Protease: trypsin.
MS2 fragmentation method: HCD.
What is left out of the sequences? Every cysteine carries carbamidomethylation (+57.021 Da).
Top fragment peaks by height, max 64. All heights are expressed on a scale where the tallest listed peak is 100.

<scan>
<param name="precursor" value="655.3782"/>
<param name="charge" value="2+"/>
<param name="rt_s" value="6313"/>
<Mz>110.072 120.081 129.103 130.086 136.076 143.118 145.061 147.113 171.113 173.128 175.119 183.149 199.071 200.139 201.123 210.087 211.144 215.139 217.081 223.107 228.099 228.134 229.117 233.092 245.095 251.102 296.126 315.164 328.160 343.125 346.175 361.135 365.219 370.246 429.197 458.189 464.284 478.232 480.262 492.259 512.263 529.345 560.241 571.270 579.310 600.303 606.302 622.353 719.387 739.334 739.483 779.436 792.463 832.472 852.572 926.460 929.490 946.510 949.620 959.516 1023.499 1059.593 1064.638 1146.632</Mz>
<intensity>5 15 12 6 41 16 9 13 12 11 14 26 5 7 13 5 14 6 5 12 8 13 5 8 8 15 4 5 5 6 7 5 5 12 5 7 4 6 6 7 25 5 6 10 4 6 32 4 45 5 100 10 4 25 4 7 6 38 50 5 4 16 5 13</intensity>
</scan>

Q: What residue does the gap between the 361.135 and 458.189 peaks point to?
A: The residue matching the gap of 97.054 is proline (P), residue mass 97.053.

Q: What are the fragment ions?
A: 175.119: y1 +R, 529.345: y4 +LQL, 739.483: y6 +PI, 370.246: y6 2+, 852.572: y7 +I, 949.620: y8 +P, 1064.638: y9 +D, 145.061: b2 +GS, 361.135: b4 +TD, 458.189: b5 +P, 571.270: b6 +I, 228.099: b3-H2O, 343.125: b4-H2O

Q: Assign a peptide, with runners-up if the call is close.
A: GSTDPIPILQLR
Confidence: 0.99

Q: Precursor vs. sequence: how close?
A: Error in ppm: +1.3 (calculated m/z 655.3774).

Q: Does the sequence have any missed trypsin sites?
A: No.

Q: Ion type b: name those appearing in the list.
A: b2, b4, b5 and b6.

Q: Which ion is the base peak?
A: The identity of the m/z 739.483 peak is y6: the last 6 residues (PILQLR), charge 1+.